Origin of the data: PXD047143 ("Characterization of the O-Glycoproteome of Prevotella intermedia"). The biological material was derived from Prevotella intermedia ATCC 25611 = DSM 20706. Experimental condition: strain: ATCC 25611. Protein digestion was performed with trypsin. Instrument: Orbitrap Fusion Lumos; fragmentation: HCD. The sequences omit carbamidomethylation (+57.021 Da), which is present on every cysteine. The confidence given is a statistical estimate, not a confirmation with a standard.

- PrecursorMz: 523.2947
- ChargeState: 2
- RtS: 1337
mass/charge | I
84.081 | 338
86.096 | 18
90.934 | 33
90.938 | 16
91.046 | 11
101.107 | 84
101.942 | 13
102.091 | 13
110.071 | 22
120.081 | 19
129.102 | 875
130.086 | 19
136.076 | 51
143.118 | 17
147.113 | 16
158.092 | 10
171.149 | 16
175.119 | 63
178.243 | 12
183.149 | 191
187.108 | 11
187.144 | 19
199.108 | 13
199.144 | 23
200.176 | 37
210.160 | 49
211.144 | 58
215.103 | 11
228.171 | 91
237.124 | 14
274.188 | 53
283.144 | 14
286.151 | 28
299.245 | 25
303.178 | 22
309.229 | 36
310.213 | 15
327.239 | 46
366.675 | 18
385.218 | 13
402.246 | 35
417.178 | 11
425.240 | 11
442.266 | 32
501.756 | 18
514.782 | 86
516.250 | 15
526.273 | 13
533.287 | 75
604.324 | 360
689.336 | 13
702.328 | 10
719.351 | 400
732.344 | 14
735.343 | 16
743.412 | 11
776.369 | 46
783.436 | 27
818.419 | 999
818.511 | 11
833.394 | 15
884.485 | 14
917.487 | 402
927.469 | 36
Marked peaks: 175.119 -> y1; 303.178 -> y2; 402.246 -> y3; 533.287 -> y4; 604.324 -> y5; 719.351 -> y6; 818.419 -> y7; 917.487 -> y8; 228.171 -> b2; 327.239 -> b3; 442.266 -> b4; 743.412 -> b7; 158.092 -> y1-17; 286.151 -> y2-17; 385.218 -> y3-17; 702.328 -> y6-17; 210.160 -> b2-18; 211.144 -> b2-17; 309.229 -> b3-18; 310.213 -> b3-17; 425.240 -> b4-17; 101.107 -> a1; 200.176 -> a2; 299.245 -> a3; 514.782 -> p-17^2; 171.149 -> int. VV-28; 187.108 -> int. VD-28; 199.144 -> int. VV; 215.103 -> int. VD; 417.178 -> int. VDAM; 84.081 -> K-17 immonium
Leading candidate: KVVDAMVQR (99%)
Elemental formula: C44H80N14O13S
Calculated mass: 1044.5750 Da
Precursor error: -0.1 ppm
Share of listed intensity explained: 67%
Cleavages seen: 8 of 8
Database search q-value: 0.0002
Stretches of unproven order: none